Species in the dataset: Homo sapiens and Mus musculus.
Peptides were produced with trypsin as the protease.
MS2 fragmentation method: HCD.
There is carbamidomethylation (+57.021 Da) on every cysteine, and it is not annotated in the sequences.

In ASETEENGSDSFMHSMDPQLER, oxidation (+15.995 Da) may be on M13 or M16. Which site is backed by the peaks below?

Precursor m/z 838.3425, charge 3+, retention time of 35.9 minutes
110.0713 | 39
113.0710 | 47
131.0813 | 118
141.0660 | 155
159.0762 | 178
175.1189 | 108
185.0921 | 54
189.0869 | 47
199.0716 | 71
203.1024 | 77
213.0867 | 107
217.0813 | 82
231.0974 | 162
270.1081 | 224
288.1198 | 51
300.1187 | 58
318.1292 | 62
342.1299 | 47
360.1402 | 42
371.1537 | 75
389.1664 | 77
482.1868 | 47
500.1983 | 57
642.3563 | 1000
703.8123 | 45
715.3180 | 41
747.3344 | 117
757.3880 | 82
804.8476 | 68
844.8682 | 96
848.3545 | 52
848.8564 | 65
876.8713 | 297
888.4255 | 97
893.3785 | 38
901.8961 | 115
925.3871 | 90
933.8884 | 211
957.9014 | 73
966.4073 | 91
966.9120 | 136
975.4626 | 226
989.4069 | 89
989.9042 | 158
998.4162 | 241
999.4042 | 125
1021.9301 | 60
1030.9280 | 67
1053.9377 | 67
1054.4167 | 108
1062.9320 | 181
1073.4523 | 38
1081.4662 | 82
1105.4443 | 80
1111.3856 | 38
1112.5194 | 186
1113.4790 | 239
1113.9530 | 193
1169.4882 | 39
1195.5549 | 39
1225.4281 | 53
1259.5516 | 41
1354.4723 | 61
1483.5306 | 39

M13, not M16, is consistent with y7 at 888.4255, y8 at 975.4626 and y9 at 1112.5194. ASETEENGSDSFM[+15.9949]HSMDPQLER, with M13 as the site.

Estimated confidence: very strong
Explained peaks:
175.1189	y1
642.3563	y5
757.3880	y6
888.4255	y7
975.4626	y8
1112.5194	y9
1259.5516	y10
703.8123	y11^2
747.3344	y12^2
804.8476	y13^2
848.3545	y14^2
876.8713	y15^2
933.8884	y16^2
998.4162	y17^2
1062.9320	y18^2
1113.4790	y19^2
159.0762	b2
288.1198	b3
389.1664	b4
1105.4443	b20^2
1195.5549	y10-CH4SO
844.8682	y15-CH4SO^2
901.8961	y16-CH4SO^2
925.3871	y16-NH3^2
989.4069	y17-H2O^2
989.9042	y17-NH3^2
1053.9377	y18-H2O^2
1054.4167	y18-NH3^2
1081.4662	y19-CH4SO^2
1169.4882	y20-NH3^2
141.0660	b2-H2O
270.1081	b3-H2O
371.1537	b4-H2O
500.1983	b5-H2O
131.0813	a2
185.0921	internal DP-CO
189.0869	internal SE-CO
199.0716	internal SE-H2O
203.1024	internal ET-CO
213.0867	internal DP
217.0813	internal SE
231.0974	internal ET
300.1187	internal SET-H2O
318.1292	internal SET
342.1299	internal ETE-H2O
360.1402	internal ETE
110.0713	immonium H
848.8564	y14^2+i